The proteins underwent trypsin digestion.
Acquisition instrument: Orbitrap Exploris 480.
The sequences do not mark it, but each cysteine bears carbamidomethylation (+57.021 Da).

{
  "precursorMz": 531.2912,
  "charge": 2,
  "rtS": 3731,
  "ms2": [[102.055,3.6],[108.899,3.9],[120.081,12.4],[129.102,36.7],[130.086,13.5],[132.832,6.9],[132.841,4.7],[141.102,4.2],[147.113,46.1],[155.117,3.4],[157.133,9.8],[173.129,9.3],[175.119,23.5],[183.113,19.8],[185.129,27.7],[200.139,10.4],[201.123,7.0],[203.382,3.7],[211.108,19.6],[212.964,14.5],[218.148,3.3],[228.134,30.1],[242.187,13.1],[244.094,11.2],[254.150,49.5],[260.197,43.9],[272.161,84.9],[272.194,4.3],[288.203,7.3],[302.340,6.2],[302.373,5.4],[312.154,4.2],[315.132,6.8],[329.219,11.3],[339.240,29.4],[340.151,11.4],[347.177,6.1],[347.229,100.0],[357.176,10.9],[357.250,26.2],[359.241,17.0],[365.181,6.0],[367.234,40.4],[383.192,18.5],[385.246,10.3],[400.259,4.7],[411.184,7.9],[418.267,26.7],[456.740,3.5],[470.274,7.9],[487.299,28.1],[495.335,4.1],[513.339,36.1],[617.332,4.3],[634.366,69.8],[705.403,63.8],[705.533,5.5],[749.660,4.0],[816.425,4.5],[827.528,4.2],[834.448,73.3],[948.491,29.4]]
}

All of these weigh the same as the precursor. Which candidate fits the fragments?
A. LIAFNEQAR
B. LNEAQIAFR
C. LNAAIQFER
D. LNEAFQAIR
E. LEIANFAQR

Choice D (LNEAFQAIR).

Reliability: 99%
Fragment matches:
834.448 → y7
634.366 → y5
705.403 → y6
228.134 → b2
948.491 → y8
487.299 → y4
175.119 → y1
211.108 → b2-NH3
359.241 → y3
120.081 → immonium F
340.151 → b3-NH3
357.176 → b3
200.139 → a2
470.274 → y4-NH3
411.184 → b4-NH3
288.203 → y2
315.132 → NEA internal
102.055 → immonium E